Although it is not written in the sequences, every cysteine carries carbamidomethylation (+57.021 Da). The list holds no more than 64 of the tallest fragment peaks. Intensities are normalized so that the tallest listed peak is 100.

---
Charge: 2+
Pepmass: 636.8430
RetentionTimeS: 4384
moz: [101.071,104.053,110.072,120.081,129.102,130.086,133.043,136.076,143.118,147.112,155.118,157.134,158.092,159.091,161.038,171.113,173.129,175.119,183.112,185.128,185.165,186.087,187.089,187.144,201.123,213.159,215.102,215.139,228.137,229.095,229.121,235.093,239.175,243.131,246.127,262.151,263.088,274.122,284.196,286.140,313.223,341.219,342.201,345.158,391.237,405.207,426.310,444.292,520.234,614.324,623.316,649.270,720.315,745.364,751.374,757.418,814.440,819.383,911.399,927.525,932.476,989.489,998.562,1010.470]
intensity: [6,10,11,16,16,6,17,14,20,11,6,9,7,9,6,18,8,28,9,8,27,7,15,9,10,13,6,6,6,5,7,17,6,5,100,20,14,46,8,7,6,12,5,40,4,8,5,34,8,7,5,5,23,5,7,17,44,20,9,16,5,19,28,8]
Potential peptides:
1. GIIGLVAEDRTE, probability 99%
PTMs: none
Molecular formula: C54H93N15O20
Calculated monoisotopic mass: 1271.6721 Da
Precursor error: -0.5 ppm
Cleavages seen: 8 of 11
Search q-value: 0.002
Measured neutral mass: 1271.671 Da
Specificity: one end was not made by the enzyme
Residues the ladder does not order: G1-I2, R10-E12
Annotated peaks:
mz,ion
405.207,y3
520.234,y4
649.270,y5
720.315,y6
819.383,y7
932.476,y8
989.489,y9
171.113,b2
284.196,b3
341.219,b4
143.118,a2
313.223,a4

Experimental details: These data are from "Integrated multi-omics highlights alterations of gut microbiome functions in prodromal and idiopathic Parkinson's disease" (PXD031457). Sample details: organism: human gut metagenome; material: feces. For digestion, trypsin was used. Instrument | Q Exactive HF.